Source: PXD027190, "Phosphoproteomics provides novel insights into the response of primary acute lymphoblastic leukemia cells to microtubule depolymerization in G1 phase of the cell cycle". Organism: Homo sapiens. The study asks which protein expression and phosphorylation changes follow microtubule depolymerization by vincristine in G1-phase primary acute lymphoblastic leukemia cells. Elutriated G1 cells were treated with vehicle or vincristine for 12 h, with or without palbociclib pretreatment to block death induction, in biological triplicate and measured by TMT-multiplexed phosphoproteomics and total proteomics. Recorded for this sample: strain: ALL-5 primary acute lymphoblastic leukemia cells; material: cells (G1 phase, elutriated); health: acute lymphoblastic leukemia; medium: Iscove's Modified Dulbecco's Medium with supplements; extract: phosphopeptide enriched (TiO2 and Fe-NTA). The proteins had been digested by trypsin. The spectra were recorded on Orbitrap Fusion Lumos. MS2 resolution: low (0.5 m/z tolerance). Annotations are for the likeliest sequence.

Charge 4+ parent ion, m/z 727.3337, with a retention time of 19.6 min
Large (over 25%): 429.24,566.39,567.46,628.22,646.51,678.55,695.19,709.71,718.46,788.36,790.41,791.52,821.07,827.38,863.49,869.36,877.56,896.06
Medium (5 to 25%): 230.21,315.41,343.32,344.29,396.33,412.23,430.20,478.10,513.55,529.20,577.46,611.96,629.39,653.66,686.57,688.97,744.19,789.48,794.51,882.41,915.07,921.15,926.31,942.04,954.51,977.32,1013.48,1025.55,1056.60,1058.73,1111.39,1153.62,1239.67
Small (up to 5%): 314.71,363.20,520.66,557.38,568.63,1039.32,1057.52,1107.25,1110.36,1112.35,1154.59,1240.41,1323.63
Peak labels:
- 429.24: y(4)
- 1056.60: y(10)
- 695.19: y(13)++
- 877.56: y(16)++
- 977.32: y(18)++
- 1058.73: y(19)++
- 557.38: b(3)
- 628.22: b(4)
- 791.52: b(5)
- 954.51: b(6)
- 1025.55: b(7)
- 513.55: b(7)++
- 1153.62: b(8)
- 926.31: b(14)++
- 412.23: y(4)-NH3
- 1323.63: b(10)-H3PO4
- 529.20: a(3) or y(10)++
- 430.20: y(4) iso1
- 629.39: b(4) iso1
- 1057.52: y(10) iso1
- 1154.59: b(8) iso1
Likeliest peptide: [TMT6plex]-QQAAYYAQTS[Phospho]PQGM[Oxidation]PQHPPAPQGQ - 90%; else [TMT6plex]-QQAAYYAQT[Phospho]SPQGM[Oxidation]PQHPPAPQGQ - 10%
The doubt is over which residue is modified.
Modifications: a TMT 6/10/11-plex tag on the N-terminus, phosphorylation on S10 and oxidation on M14
Elemental formula: C120[13C]4H186N34[15N]O42PS
Calculated monoisotopic mass: 2905.3057 Da
Cleavages seen: 9 of 23
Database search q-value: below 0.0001
Protein match: Far upstream element-binding protein 1 (FUBP1, Q96AE4)
Protein's organism: Homo sapiens
Measured neutral mass: 2905.306 Da
Order taken from the database: Q1-A3, T9-P11, Q12-M14, P15-A20, P21-Q24